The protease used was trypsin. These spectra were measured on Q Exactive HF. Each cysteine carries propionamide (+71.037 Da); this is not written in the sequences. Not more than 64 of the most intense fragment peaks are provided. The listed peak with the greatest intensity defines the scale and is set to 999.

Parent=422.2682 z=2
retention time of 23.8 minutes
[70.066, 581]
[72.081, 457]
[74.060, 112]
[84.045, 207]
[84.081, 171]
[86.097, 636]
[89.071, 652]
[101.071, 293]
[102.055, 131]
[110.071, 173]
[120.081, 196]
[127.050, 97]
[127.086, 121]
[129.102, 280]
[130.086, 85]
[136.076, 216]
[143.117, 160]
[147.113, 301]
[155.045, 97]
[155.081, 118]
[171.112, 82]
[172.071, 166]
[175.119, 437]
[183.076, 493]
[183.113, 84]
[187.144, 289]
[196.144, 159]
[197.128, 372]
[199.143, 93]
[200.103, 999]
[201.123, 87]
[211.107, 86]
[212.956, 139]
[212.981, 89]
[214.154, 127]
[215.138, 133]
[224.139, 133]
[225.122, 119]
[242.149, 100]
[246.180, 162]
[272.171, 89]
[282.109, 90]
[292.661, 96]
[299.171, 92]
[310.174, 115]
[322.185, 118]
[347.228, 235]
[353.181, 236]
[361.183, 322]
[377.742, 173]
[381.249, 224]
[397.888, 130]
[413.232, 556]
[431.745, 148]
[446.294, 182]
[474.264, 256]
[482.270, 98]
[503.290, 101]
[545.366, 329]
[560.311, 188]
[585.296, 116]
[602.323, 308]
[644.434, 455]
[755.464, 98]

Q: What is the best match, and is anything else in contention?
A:
- AQVVVTVK - confident, 99%

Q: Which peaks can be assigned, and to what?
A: 147.11 = y1; 246.18 = y2; 347.23 = y3; 446.29 = y4; 545.37 = y5; 644.43 = y6; 200.10 = b2; 299.17 = b3; 129.10 = y1-H2O; 130.09 = y1-NH3; 215.14 = y4-NH3++; 755.46 = y7-NH3; 377.74 = y7-H2O++; 183.08 = b2-NH3; 72.08 = imm V; 74.06 = imm T; 84.05 = imm Q-NH3; 84.08 = imm K-NH3; 101.07 = imm Q

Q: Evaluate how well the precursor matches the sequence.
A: From the calculated m/z, 422.2686, an error of -0.8 ppm follows.

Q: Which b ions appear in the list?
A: b2 and b3.